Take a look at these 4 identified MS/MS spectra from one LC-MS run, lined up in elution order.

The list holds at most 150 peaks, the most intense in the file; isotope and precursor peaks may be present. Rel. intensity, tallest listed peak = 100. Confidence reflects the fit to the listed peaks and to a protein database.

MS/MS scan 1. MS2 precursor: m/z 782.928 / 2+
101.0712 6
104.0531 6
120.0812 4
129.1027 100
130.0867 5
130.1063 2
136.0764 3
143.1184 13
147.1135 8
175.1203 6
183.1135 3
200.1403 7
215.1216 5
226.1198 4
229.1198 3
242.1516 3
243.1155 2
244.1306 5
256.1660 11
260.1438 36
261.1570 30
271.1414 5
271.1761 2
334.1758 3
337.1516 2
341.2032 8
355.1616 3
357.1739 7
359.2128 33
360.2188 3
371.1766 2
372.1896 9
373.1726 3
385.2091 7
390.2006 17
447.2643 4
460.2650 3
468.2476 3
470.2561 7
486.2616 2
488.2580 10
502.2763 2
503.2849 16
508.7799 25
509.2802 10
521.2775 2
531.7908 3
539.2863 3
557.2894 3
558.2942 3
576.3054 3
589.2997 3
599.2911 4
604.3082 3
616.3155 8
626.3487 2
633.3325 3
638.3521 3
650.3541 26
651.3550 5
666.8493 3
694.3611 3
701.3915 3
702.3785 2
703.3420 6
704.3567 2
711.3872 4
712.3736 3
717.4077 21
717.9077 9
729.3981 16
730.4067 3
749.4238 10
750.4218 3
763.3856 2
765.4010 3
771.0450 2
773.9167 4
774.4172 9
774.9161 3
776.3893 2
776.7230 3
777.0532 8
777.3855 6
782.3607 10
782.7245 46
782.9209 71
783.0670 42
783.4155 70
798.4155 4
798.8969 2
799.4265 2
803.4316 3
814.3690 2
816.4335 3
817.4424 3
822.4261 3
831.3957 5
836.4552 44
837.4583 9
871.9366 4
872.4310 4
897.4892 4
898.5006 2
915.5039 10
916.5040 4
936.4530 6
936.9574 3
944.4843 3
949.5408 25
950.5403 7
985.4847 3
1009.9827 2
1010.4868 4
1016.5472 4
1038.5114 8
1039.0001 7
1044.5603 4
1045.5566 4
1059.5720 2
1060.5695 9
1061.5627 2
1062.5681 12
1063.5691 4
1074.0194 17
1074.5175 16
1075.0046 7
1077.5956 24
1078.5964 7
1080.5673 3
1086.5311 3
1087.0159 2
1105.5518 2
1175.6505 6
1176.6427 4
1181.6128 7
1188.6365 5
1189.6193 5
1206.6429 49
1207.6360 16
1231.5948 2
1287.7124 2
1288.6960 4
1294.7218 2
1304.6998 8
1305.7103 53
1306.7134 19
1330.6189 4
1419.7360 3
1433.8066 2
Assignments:
y1-H2O: 129.1027
y11: 1305.7103
y10: 1206.6429
y7: 836.4552
b2: 260.1438
b3: 359.2128
y2: 261.1570
y5: 650.3541
y8: 949.5408
y9: 1077.5956
y12(2+): 717.4077
y11 M+1: 1306.7134
y3: 390.2006
y4: 503.2849
y10 M+1: 1207.6360
b6: 729.3981
b9: 1062.5681
b8: 915.5039
b4: 488.2580
y6: 749.4238
y12(2+) M+1: 717.9077
y7 M+1: 837.4583
y9-NH3: 1060.5695
y3-H2O: 372.1896
prec-NH3(2+): 774.4172
y1: 147.1135
b11: 1304.6998
b5: 616.3155
b3-H2O: 341.2032
y8 M+1: 950.5403
y9 M+1: 1078.5964
Q immonium: 101.0712
b10: 1175.6505
M immonium: 104.0531
y5 M+1: 651.3550
y10-H2O: 1188.6365
y2-NH3: 244.1306
y1-NH3: 130.0867
y10-NH3: 1189.6193
b9-H2O M+1: 1045.5566
F immonium: 120.0812
b9-H2O: 1044.5603
b6-H2O: 711.3872
y11-NH3: 1288.6960
b8 M+1: 916.5040
prec-H2O(2+): 773.9167
b9 M+1: 1063.5691
b8-H2O: 897.4892
int ISVF: 447.2643
b7-H2O: 798.4155
b5-NH3: 599.2911
y6 M+1: 750.4218
b6-NH3: 712.3736
int QI: 242.1516
prec-NH3(2+) M+1: 774.9161
b3 M+1: 360.2188
int VE: 229.1198
b6 M+1: 730.4067
int SVF: 334.1758
b7: 816.4335
b7 M+1: 817.4424
y3-NH3: 373.1726
y5-NH3: 633.3325
b9(2+): 531.7908
y12: 1433.8066
y1-H2O M+1: 130.1063
y11-H2O: 1287.7124
b2-NH3: 243.1155
b8-H2O M+1: 898.5006
y4-NH3: 486.2616
Leading candidate: MKVEQISVFLENK (prob. 99%)
Bond coverage: 12 of 12 | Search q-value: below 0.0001 | Protein's organism: Nitratidesulfovibrio vulgaris | Neutral mass: 1563.841 Da

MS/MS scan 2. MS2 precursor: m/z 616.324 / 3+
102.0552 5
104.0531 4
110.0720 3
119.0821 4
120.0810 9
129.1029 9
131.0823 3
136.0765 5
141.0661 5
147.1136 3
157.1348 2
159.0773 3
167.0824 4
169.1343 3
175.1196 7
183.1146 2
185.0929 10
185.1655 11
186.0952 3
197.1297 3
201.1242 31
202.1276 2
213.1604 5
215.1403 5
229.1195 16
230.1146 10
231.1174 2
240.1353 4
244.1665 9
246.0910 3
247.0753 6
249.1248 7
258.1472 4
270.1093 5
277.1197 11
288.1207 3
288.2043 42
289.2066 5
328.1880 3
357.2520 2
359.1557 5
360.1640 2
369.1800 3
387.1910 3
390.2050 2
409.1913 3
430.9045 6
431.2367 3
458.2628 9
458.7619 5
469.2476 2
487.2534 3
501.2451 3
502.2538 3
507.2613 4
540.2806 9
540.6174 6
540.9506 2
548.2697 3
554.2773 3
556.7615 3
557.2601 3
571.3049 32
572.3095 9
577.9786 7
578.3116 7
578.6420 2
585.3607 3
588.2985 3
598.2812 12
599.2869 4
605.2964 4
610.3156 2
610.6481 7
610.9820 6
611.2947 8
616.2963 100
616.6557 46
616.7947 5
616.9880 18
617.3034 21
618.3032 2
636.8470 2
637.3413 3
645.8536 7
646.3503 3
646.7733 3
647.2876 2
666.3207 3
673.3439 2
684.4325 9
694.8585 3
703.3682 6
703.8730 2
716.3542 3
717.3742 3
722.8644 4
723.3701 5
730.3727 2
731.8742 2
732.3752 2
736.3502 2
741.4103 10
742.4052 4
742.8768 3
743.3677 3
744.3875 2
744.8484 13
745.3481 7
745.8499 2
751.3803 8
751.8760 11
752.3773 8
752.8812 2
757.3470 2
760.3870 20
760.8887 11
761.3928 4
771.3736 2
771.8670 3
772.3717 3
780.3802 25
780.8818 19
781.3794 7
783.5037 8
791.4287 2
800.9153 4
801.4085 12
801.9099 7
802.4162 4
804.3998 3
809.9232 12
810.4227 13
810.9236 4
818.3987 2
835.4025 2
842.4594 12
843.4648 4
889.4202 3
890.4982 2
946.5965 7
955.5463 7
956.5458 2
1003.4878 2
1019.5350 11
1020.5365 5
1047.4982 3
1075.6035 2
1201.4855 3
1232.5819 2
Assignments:
y2: 288.2043
a2: 201.1242
b13(2+): 780.3802
y12(2+): 760.3870
b13(2+) M+1: 780.8818
b2: 229.1195
y13(2+) M+1: 810.4227
y13(2+): 809.9232
y13-NH3(2+): 801.4085
y12(2+) M+1: 760.8887
y12-NH3(2+): 751.8760
F immonium: 120.0810
y7(2+): 458.2628
y13(3+): 540.2806
y12-NH3(2+) M+1: 752.3773
y12-H2O(2+): 751.3803
y1: 175.1196
y10(2+): 645.8536
y14(3+) M+1: 578.3116
y13-NH3(2+) M+1: 801.9099
prec-NH3(3+): 610.6481
y14(3+): 577.9786
b13(2+) M+2: 781.3794
y11(2+): 703.3682
y13(3+) M+1: 540.6174
prec-NH3(3+) M+1: 610.9820
E immonium: 102.0552
y2 M+1: 289.2066
y7(2+) M+1: 458.7619
b12(2+) M+1: 723.3701
y13-H2O(2+): 800.9153
b12(2+): 722.8644
y13(2+) M+2: 810.9236
y12(2+) M+2: 761.3928
y8-NH3(2+): 507.2613
y13-NH3(2+) M+2: 802.4162
y10(2+) M+1: 646.3503
b13-NH3(2+) M+1: 772.3717
b3: 328.1880
y11-NH3(2+): 694.8585
y10-NH3(2+): 637.3413
b13-NH3(2+): 771.8670
prec-H2O(3+): 610.3156
y13(3+) M+2: 540.9506
a2 M+1: 202.1276
y10-H2O(2+): 636.8470
b13-H2O(2+): 771.3736
y11(2+) M+1: 703.8730
y14(3+) M+2: 578.6420
y12-NH3(2+) M+2: 752.8812
Leading candidate: DLVNDFLDARREDIR (prob. 99%)
Bond coverage: 9 of 14 | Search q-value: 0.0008 | Protein's organism: Nitratidesulfovibrio vulgaris | Neutral mass: 1845.950 Da

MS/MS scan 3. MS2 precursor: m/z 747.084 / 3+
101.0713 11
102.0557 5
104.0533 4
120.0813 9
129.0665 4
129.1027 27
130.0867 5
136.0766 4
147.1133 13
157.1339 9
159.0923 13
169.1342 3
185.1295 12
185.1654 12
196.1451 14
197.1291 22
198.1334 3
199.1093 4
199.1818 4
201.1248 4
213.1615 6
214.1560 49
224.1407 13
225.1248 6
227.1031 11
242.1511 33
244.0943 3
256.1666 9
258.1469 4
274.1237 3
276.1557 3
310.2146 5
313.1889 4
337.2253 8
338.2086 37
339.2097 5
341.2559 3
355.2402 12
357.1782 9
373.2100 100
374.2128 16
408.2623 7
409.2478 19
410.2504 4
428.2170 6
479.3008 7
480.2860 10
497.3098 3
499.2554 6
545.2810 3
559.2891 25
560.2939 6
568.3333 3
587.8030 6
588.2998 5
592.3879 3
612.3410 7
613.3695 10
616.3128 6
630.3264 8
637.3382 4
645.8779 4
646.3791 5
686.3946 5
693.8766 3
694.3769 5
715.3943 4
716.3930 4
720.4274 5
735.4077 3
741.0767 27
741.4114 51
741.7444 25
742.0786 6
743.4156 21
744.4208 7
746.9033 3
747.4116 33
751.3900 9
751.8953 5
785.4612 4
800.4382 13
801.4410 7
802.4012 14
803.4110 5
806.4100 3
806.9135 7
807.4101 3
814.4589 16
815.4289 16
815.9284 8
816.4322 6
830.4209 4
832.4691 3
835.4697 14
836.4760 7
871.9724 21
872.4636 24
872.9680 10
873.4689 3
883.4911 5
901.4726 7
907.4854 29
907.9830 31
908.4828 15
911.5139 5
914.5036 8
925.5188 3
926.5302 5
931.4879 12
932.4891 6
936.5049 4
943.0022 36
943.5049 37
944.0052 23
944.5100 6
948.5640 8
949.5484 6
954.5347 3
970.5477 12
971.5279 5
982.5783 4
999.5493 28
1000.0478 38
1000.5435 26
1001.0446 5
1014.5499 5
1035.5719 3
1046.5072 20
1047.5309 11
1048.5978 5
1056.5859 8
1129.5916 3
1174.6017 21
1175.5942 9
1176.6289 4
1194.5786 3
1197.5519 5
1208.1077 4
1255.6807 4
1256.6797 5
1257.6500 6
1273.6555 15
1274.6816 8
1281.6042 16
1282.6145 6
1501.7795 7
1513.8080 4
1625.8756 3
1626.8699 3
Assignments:
y3: 373.2100
prec-NH3(3+): 741.4114
a2: 214.1560
y18(2+) M+1: 1000.0478
b3-NH3: 338.2086
y17(2+) M+1: 943.5049
y17(2+): 943.0022
b2: 242.1511
y16(2+) M+1: 907.9830
y16(2+): 907.4854
y18(2+): 999.5493
y1-H2O: 129.1027
prec-H2O(3+): 741.0767
y18(2+) M+2: 1000.5435
y4: 559.2891
prec-NH3(3+) M+1: 741.7444
y17(2+) M+2: 944.0052
y15(2+): 871.9724
y6: 743.4156
y10: 1174.6017
y9: 1046.5072
b4-NH3: 409.2478
y3 M+1: 374.2128
y14(2+): 815.4289
y16(2+) M+2: 908.4828
y11: 1273.6555
b8-H2O: 835.4697
b2-H2O: 224.1407
y1: 147.1133
W immonium: 159.0923
y7: 800.4382
b3: 355.2402
int LA: 185.1295
y8: 931.4879
int IV-CO: 185.1654
int PE: 227.1031
a1: 101.0713
b5-NH3: 480.2860
y13(2+): 751.3900
int LA-CO: 157.1339
int LAA: 256.1666
int LQD: 357.1782
y5: 630.3264
b9-H2O: 948.5640
y14(2+) M+1: 815.9284
b3-H2O: 337.2253
b4-H2O: 408.2623
b5-H2O: 479.3008
y6 M+1: 744.4208
y14-NH3(2+): 806.9135
y13: 1501.7795
b8-H2O M+1: 836.4760
y7 M+1: 801.4410
int ALQD: 428.2170
prec-NH3(3+) M+2: 742.0786
y14(2+) M+2: 816.4322
int IV: 213.1615
y17(2+) M+3: 944.5100
y4 M+1: 560.2939
b2-NH3: 225.1248
y10(2+): 587.8030
y8 M+1: 932.4891
b9-NH3: 949.5484
y10(2+) M+1: 588.2998
y12(2+) M+1: 694.3769
b10-NH3: 1048.5978
y18(2+) M+3: 1001.0446
b3-NH3 M+1: 339.2097
E immonium: 102.0557
b12-NH3(2+): 646.3791
y1-NH3: 130.0867
y13(2+) M+1: 751.8953
y11-H2O M+1: 1256.6797
b12-H2O(2+): 645.8779
int ALQ: 313.1889
b4-NH3 M+1: 410.2504
y11(2+): 637.3382
M immonium: 104.0533
int PE-CO: 199.1093
y11-H2O: 1255.6807
y2-H2O: 258.1469
b17-NH3(2+): 925.5188
y14-NH3(2+) M+1: 807.4101
y12(2+): 693.8766
b16-NH3(2+): 832.4691
y2: 276.1557
int QD: 244.0943
b6-H2O: 592.3879
b5: 497.3098
int IVK: 341.2559
y14-H2O(2+): 806.4100
Leading candidate: QLLAALQDIVKDMGLAWPEK (prob. 99%)
Bond coverage: 18 of 19 | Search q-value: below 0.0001 | Protein's organism: Nitratidesulfovibrio vulgaris | Neutral mass: 2238.230 Da

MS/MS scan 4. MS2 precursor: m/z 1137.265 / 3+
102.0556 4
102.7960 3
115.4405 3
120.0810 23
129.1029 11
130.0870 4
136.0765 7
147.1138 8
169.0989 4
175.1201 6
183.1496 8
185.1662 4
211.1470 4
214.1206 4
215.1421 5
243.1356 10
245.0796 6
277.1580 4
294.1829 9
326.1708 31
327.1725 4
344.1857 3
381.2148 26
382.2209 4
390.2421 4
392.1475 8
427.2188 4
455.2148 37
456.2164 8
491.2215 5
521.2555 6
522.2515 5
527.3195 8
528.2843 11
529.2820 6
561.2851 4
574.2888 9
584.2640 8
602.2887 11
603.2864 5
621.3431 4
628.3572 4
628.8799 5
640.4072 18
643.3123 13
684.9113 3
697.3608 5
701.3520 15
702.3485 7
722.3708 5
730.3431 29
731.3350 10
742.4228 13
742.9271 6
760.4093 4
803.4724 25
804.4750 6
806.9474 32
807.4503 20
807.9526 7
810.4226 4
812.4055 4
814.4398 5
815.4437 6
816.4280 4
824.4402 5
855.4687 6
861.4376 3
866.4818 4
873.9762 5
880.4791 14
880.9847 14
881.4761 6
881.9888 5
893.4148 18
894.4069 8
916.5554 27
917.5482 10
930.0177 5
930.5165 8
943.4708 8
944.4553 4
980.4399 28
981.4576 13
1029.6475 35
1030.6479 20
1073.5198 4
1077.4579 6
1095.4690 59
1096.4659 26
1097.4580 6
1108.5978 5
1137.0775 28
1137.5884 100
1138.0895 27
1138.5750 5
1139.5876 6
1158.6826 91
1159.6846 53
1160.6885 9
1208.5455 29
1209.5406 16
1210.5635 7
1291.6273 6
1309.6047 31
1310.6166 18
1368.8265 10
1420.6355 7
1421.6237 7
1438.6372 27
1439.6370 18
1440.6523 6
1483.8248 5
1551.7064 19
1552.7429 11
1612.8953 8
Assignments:
b10: 1158.6826
y9: 1095.4690
b10 M+1: 1159.6846
int EPID: 455.2148
b9: 1029.6475
b14(2+): 806.9474
y11: 1309.6047
int PID: 326.1708
y10: 1208.5455
y6: 730.3431
y8: 980.4399
y12: 1438.6372
b8: 916.5554
y9 M+1: 1096.4659
y3: 381.2148
b7: 803.4724
F immonium: 120.0810
b14(2+) M+1: 807.4503
b9 M+1: 1030.6479
y13: 1551.7064
y11 M+1: 1310.6166
y7: 893.4148
y12 M+1: 1439.6370
b6: 640.4072
y10 M+1: 1209.5406
int PIDEFV: 701.3520
b15(2+) M+1: 880.9847
b15(2+): 880.4791
y5: 643.3123
b13(2+): 742.4228
y4: 528.2843
y1-H2O: 129.1029
int PIDEF: 602.2887
int LE: 243.1356
b12: 1368.8265
y2: 294.1829
b10 M+2: 1160.6885
int DEF: 392.1475
y1: 147.1138
int EPID M+1: 456.2164
int PI-CO: 183.1496
b5: 527.3195
b16(2+) M+1: 930.5165
b14: 1612.8953
y12-H2O: 1420.6355
b14(2+) M+2: 807.9526
Y immonium: 136.0765
b7 M+1: 804.4750
b13(2+) M+1: 742.9271
y9-H2O: 1077.4579
int DE: 245.0796
y12 M+2: 1440.6523
b16(2+): 930.0177
int TL: 215.1421
b13: 1483.8248
int PIDEF M+1: 603.2864
int LYL: 390.2421
y3 M+1: 382.2209
int PID M+1: 327.1725
int PI: 211.1470
y2-NH3: 277.1580
E immonium: 102.0556
b2-NH3: 169.0989
y1-NH3: 130.0870
int LET: 344.1857
b12(2+): 684.9113
Leading candidate: KGLEVLYLLEPIDEFVLETLDSYSDFSFK (prob. 90%)
Bond coverage: 23 of 28 | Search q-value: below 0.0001 | Protein's organism: Nitratidesulfovibrio vulgaris | Neutral mass: 3408.773 Da

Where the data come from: The study covers Nitratidesulfovibrio vulgaris str. Hildenborough and Methanococcus maripaludis S2. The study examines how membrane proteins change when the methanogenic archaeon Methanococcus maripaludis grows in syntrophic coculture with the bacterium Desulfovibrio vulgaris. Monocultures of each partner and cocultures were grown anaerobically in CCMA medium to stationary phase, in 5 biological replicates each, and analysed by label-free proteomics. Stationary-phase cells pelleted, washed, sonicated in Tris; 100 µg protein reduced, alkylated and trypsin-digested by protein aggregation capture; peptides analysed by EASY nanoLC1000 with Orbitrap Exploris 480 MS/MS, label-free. Sample conditions: material: whole cells; medium: CCMA medium, anaerobic, 37 °C; time: stationary phase. The protease here was trypsin. The measurements used Orbitrap Exploris 480 as the mass spectrometer and HCD for fragmentation.